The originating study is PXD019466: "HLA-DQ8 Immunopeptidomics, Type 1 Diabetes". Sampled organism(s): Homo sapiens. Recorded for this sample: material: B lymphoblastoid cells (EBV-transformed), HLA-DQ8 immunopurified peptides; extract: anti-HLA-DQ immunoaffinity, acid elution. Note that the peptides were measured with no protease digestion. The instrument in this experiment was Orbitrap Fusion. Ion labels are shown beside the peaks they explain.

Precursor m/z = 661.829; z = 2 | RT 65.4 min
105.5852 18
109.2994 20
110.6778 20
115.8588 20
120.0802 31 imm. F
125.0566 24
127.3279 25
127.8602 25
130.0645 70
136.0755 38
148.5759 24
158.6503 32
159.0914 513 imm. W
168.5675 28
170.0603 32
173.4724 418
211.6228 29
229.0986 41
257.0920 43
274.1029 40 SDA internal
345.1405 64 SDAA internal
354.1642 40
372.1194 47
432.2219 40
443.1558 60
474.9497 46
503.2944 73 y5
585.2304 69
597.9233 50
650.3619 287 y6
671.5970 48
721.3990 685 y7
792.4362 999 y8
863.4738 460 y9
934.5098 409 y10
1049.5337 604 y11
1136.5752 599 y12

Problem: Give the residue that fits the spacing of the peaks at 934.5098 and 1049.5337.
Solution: With a residue mass of 115.0269, aspartate (D) matches the gap of 115.0239.

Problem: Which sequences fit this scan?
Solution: WSDAAAAFAGLSR, high, 99%

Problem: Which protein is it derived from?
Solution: L-amino-acid oxidase (IL4I1, Q96RQ9), residues 400 to 412.

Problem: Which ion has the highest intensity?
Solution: The m/z 792.4362 peak is y8, meaning the last 8 residues (AAFAGLSR), charge 1+.

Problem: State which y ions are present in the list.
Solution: y5, y6, y7, y8, y9, y10, y11 and y12.

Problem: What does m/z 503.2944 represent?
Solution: The signal at m/z 503.2944 corresponds to y5, namely the last 5 residues (AGLSR), charge 1+.